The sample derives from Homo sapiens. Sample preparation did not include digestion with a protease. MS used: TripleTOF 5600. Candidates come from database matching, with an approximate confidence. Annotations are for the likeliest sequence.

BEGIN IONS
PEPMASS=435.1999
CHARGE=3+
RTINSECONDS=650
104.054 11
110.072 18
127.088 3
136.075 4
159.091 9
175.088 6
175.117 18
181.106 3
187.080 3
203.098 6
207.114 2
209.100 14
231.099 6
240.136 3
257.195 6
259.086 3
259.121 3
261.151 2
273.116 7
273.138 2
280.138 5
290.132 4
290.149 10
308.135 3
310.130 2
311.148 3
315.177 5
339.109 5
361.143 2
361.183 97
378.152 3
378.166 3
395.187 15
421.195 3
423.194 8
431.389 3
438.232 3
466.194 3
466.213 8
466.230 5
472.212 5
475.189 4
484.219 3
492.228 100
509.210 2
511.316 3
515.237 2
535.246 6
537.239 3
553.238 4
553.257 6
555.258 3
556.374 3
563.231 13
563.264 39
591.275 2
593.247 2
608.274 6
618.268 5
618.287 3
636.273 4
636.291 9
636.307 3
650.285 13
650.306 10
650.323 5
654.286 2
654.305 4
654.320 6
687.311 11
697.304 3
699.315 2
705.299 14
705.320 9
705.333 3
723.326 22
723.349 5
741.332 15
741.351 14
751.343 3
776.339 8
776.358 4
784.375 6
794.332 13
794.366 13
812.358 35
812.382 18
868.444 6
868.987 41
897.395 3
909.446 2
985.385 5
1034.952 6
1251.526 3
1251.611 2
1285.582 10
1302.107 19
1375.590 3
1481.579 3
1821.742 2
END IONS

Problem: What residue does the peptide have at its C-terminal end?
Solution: Arginine (R).

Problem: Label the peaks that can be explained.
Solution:
492.228  y4
361.183  y3
563.264  y5
812.358  b8
723.326  b7-H2O
110.072  Imm-H
175.117  y1
395.187  b3
741.332  b7
209.100  AH internal
650.285  y6
794.366  b8-H2O
104.054  Imm-M
290.149  y2
636.291  b6-H2O
159.091  Imm-W
466.213  b4
273.116  y2-NH3
553.257  b5
784.375  a8
535.246  b5-H2O
280.138  AHA internal
472.212  b9^2
654.305  b6
475.189  y4-NH3
438.232  a4
181.106  AH-CO internal
751.343  y7
515.237  y10-NH3^2
273.138  y5-H2O^2

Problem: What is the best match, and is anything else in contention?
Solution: WAHASTSAMADR
How sure: firm

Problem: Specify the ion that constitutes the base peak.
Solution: m/z: 492.228 | Ion: y4 | Description: the last 4 residues (MADR), charge 1+

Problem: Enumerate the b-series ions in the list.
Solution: b3, b4, b5, b6, b7, b8 and b9.

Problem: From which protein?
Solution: Cathepsin Z (CTSZ, Q9UBR2), residues 93 to 104.